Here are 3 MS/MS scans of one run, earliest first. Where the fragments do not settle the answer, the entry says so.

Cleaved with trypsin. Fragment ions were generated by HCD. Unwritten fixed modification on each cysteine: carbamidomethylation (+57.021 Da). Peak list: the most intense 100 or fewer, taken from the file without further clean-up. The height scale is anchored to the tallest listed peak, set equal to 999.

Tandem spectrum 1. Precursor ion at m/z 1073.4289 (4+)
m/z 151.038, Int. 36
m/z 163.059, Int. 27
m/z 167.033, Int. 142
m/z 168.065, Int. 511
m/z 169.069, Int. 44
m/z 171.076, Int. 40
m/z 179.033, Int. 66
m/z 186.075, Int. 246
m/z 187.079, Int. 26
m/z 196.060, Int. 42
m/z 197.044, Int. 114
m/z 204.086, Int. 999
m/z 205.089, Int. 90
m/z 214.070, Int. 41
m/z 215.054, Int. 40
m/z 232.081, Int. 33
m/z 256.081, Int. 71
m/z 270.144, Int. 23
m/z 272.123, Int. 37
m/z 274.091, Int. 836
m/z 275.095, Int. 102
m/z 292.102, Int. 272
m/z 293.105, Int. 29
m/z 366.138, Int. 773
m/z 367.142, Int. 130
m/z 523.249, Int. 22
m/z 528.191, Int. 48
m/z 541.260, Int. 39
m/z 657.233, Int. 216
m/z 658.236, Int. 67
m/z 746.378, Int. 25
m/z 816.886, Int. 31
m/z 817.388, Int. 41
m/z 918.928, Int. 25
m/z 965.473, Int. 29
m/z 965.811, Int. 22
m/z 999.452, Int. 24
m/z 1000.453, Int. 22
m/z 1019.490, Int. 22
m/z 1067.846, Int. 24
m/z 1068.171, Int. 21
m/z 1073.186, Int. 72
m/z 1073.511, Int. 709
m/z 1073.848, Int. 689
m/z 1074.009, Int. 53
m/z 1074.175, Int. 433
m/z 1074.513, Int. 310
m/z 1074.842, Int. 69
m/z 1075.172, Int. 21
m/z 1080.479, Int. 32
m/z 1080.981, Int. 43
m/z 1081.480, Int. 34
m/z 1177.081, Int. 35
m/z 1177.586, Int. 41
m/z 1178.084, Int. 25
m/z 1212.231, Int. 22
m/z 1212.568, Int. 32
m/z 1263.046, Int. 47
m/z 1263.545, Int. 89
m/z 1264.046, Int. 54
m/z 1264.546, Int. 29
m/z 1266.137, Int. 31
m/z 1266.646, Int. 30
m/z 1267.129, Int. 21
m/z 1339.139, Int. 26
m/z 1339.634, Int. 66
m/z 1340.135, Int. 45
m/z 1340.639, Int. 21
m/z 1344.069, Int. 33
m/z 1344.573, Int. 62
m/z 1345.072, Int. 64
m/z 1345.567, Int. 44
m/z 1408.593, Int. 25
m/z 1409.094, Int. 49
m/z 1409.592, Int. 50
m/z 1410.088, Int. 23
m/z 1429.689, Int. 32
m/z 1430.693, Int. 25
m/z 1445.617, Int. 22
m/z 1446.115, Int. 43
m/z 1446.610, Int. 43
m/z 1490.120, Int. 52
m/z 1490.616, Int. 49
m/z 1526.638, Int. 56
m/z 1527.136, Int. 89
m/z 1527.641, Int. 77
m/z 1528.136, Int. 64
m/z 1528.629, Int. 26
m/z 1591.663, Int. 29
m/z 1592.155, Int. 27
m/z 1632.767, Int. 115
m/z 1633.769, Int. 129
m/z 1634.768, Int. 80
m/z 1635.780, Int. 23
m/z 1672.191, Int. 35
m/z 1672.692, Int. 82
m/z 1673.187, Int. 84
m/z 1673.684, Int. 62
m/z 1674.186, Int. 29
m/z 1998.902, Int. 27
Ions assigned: -
Possible sequences: unidentified

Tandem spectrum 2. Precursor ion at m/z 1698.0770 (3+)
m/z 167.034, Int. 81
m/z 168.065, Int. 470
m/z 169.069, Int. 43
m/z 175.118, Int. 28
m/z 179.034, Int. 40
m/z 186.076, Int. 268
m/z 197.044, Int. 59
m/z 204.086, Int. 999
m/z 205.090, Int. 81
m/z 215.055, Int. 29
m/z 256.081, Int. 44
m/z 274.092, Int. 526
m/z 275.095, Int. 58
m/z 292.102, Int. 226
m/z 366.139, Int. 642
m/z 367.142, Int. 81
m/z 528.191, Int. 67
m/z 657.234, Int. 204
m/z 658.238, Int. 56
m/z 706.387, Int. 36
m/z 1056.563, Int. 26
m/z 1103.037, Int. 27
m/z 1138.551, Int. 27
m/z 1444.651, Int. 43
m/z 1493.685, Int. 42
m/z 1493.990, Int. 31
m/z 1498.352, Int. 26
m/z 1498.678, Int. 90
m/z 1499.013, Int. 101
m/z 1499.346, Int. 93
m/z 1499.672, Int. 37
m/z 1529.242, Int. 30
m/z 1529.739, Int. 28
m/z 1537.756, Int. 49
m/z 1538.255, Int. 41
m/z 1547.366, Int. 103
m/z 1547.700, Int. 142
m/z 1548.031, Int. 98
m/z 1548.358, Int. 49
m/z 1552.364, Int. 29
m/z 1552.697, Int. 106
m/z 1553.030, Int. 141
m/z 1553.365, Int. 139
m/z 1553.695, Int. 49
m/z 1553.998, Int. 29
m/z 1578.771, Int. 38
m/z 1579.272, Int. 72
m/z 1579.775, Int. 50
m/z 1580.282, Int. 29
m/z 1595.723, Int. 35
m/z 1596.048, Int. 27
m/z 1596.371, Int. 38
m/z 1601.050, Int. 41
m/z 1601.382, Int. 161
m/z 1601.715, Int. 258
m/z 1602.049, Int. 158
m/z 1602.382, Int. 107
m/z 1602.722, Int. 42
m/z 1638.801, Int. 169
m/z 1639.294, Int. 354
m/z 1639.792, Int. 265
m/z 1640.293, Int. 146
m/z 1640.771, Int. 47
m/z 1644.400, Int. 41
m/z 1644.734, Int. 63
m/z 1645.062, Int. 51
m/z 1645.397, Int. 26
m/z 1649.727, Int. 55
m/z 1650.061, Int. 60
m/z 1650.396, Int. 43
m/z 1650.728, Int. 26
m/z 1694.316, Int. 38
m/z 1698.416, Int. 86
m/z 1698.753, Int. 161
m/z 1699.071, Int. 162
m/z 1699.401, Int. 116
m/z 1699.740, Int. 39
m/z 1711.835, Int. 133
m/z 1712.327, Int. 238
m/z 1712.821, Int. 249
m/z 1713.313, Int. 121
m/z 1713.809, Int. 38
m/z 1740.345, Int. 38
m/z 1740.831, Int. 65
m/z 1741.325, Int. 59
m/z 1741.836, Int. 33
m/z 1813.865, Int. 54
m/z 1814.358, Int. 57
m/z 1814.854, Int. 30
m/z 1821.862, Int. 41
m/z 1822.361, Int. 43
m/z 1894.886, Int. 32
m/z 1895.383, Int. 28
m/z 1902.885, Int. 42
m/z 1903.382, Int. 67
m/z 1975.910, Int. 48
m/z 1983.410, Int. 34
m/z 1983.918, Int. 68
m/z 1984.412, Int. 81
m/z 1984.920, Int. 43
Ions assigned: 175.118 y1 +R, 706.387 y6, 1056.563 y9-NH3, 168.065 oxonium HexNAc-2H2O, 186.076 oxonium HexNAc-H2O, 204.086 oxonium HexNAc, 274.092 oxonium NeuAc-H2O, 292.102 oxonium NeuAc, 366.139 oxonium HexHexNAc, 528.191 oxonium Hex2HexNAc, 657.234 oxonium HexHexNAcNeuAc, 1638.801 Y1++, 1711.835 Y1+Fuc++, 1740.345 Y2++, 1983.410 Y5++, 169.069 oxonium HexNAc-2H2O 13C, 205.090 oxonium HexNAc 13C, 275.095 oxonium NeuAc-H2O 13C, 367.142 oxonium HexHexNAc 13C, 658.238 oxonium HexHexNAcNeuAc 13C, 1639.294 Y1++ 13C, 1639.792 Y1++ 13C2, 1640.293 Y1++ 13C3, 1712.327 Y1+Fuc++ 13C, 1712.821 Y1+Fuc++ 13C2, 1713.313 Y1+Fuc++ 13C3, 1983.918 Y5++ 13C, 1984.412 Y5++ 13C2, 1984.920 Y5++ 13C3
Possible sequences:
- VN(+2018.71)GTWLQAGVVSWGEGCAQPNRPGIYTR: probable, 90%

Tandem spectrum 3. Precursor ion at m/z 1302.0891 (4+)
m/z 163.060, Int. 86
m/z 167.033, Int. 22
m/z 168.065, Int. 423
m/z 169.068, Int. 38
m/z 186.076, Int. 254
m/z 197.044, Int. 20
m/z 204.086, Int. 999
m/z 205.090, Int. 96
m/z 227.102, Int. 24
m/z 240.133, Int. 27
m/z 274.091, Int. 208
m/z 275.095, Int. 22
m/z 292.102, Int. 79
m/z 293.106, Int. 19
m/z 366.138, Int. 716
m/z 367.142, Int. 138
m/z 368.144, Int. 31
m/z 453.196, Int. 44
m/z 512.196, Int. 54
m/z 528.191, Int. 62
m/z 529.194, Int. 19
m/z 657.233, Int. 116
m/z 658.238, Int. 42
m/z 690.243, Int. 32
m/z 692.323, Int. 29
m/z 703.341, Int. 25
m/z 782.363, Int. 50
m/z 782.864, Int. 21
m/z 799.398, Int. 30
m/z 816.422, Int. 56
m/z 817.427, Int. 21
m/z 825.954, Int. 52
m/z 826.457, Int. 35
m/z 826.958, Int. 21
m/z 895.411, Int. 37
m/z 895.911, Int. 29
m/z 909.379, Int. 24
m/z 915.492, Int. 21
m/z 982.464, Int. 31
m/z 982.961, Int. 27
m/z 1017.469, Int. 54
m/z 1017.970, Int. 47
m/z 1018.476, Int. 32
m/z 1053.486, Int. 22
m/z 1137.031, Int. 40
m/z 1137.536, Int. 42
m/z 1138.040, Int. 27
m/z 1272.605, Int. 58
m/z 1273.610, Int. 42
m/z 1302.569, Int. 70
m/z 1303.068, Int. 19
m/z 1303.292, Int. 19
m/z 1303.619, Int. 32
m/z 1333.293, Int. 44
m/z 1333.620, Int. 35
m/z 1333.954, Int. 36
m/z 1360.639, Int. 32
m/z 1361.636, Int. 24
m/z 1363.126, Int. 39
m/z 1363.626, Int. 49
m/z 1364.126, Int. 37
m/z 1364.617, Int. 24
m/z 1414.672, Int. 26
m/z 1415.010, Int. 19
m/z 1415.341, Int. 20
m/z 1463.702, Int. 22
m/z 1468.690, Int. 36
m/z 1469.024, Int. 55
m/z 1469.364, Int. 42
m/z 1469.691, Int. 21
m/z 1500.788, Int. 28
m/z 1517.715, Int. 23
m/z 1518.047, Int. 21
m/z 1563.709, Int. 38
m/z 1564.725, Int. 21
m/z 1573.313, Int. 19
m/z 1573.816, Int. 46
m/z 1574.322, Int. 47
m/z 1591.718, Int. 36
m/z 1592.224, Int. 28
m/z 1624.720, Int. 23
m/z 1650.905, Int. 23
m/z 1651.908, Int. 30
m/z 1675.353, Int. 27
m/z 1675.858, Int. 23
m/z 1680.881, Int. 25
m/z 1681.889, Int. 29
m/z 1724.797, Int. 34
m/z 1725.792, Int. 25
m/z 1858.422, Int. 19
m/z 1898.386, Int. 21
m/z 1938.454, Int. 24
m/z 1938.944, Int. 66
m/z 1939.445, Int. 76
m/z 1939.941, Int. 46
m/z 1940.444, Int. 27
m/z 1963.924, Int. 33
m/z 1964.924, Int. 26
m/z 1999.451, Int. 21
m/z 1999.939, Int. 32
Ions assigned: 915.492 y8, 1650.905 y15, 825.954 y15++, 168.065 oxonium HexNAc-2H2O, 186.076 oxonium HexNAc-H2O, 204.086 oxonium HexNAc, 274.091 oxonium NeuAc-H2O, 292.102 oxonium NeuAc, 366.138 oxonium HexHexNAc, 512.196 oxonium HexHexNAcFuc, 528.191 oxonium Hex2HexNAc, 657.233 oxonium HexHexNAcNeuAc, 1573.313 Y1+Fuc++, 227.102 internal-PE, 169.068 oxonium HexNAc-2H2O 13C, 205.090 oxonium HexNAc 13C, 275.095 oxonium NeuAc-H2O 13C, 293.106 oxonium NeuAc 13C, 367.142 oxonium HexHexNAc 13C, 368.144 oxonium HexHexNAc 13C2, 529.194 oxonium Hex2HexNAc 13C, 658.238 oxonium HexHexNAcNeuAc 13C, 826.457 y15++ 13C, 826.958 y15++ 13C2, 1573.816 Y1+Fuc++ 13C, 1574.322 Y1+Fuc++ 13C2, 1651.908 y15 13C
Possible sequences:
- RSNYTPITNVPPEVTVLTNSPVELR with an N-glycan of about 2409 Da, composition not settled: probable, 90%